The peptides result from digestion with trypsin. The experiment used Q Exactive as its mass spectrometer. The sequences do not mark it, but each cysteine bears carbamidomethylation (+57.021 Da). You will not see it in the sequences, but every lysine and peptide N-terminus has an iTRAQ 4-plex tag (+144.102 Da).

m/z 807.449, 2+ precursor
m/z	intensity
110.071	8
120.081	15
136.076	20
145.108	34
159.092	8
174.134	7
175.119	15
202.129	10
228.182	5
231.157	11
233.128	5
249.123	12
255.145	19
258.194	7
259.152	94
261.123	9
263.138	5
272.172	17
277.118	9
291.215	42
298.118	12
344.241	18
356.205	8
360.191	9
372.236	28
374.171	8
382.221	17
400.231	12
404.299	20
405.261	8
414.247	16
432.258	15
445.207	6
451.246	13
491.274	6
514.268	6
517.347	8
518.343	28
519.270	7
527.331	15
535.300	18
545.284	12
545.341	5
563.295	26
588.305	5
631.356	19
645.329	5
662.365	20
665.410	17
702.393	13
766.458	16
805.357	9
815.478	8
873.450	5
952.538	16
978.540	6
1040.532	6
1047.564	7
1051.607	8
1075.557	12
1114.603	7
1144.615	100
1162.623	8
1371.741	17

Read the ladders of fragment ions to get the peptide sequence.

The neutral mass is 1612.883 Da for the 2+ precursor at m/z 807.449.

y series, C-terminal end first, starting from the mass of water plus a proton (19.018):
y1 291.215: +272.197 = K(+144.10)
y2 404.299: +113.084 = L/I
y3 518.343: +114.044 = N
y4 665.410: +147.067 = F
y5 766.458: +101.048 = T
y6 952.538: +186.080 = W
y7 1051.607: +99.069 = V
Step from the last y ion to MH+: 562.28 = a gap that this step does not resolve

Reading from the N-terminal end, the b series starts at a proton (1.007):
b1 202.129: +201.122 = G with the terminal +144.10
b3 400.231: +198.102 = perhaps P + T (order unknown)
b4 563.295: +163.064 = Y
b5 662.365: +99.070 = V

Reading, N- to C-terminus: G[198.102]YVWTFNLK (unresolved stretches are given as masses). L stands for leucine or isoleucine, which have the same mass.

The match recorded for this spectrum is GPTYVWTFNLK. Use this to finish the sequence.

PT weighs 198.100, for the gap of 198.102.
Calculated mass 1612.886 Da; observed 1612.883 Da.

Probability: 0.99
Peaks accounted for: 291.215 [y1]; 145.108 [whole tag]; 372.236 [a3]; 518.343 [y3]; 563.295 [b4]; 404.299 [y2]; 662.365 [b5]; 136.076 [immonium Y]; 535.300 [a4]; 382.221 [b3-H2O]; 665.410 [y4]; 952.538 [y6]; 766.458 [y5]; 120.081 [immonium F]; 545.284 [b4-H2O]; 400.231 [b3]; 202.129 [b1]; 1051.607 [y7]; 159.092 [immonium W]; 174.134 [a1]